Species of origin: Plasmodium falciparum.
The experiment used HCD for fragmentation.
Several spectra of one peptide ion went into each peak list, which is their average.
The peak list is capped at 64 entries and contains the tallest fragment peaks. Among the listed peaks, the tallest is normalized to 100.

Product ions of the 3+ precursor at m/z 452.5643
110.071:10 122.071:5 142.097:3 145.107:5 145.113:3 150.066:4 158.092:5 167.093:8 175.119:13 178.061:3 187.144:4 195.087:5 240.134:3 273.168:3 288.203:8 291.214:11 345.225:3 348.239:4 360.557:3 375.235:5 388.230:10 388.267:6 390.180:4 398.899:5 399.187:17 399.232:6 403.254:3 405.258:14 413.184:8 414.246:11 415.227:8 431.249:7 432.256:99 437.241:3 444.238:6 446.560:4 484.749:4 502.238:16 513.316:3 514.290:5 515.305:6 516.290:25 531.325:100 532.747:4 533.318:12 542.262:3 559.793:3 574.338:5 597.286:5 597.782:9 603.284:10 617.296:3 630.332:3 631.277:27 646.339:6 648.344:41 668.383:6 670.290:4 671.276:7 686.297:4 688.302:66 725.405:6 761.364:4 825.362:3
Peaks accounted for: 175.119 [y1], 375.235 [y3], 432.256 [y4], 531.325 [y5], 668.383 [y6], 725.405 [y7], 484.749 [y10++], 542.262 [y11++], 273.168 [b1], 502.238 [b4], 631.277 [b5], 688.302 [b6], 825.362 [b7], 413.184 [b7++], 158.092 [y1-NH3], 414.246 [y4-H2O], 415.227 [y4-NH3], 513.316 [y5-H2O], 670.290 [b6-H2O], 671.276 [b6-NH3], 532.747 [b10-H2O++], 603.284 [a5], 446.560 [prec-H2O+++], 167.093 [int. GH-CO], 195.087 [int. GH], 110.071 [H immonium], 145.107 [intact tag]
Candidates:
- (+144.10)-QDGGEGHVGTVR | 99%
Elemental formula: C52[13C]3H90N19[15N]O20
Monoisotopic mass: 1354.6711 Da
Share of listed intensity explained: 63%
Backbone bonds with an ion: 9 of 11
Residues whose order the peaks leave open: T10-V11